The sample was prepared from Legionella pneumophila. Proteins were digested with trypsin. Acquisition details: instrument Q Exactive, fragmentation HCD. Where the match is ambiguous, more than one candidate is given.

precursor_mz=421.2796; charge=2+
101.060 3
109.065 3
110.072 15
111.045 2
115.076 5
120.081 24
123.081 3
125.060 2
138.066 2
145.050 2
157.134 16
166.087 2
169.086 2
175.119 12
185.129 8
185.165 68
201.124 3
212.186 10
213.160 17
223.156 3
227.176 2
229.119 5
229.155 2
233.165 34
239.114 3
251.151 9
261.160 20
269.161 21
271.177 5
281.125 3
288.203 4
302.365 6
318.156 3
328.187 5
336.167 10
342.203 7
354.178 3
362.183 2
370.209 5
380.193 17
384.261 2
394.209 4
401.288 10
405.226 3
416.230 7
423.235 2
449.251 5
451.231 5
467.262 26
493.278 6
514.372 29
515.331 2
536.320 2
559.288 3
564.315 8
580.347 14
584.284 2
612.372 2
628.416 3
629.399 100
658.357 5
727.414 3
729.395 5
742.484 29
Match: VLN[+0.9840]ILIR
How sure: confident
Modifications: deamidation on N3
Calculated mass: 840.5433 Da
Precursor error: +1.6 ppm
Intensity explained: 47%
Bond coverage: 6 of 6
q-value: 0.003
Protein match: Conjugative relaxase (JBK99_13440, A0AAN5Q5N9)
Protein's organism: Legionella pneumophila
What each peak is: 629.399 (y5); 185.165 (a2); 514.372 (y4); 742.484 (y6); 213.160 (b2); 175.119 (y1); 401.288 (y3); 342.203 (int. LN[+0.9840]I); 271.177 (y2-NH3); 328.187 (b3); 229.119 (int. LN[+0.9840]); 288.203 (y2); 201.124 (int. LN[+0.9840]-CO); 612.372 (y5-NH3); 384.261 (y3-NH3); 227.176 (int. IL)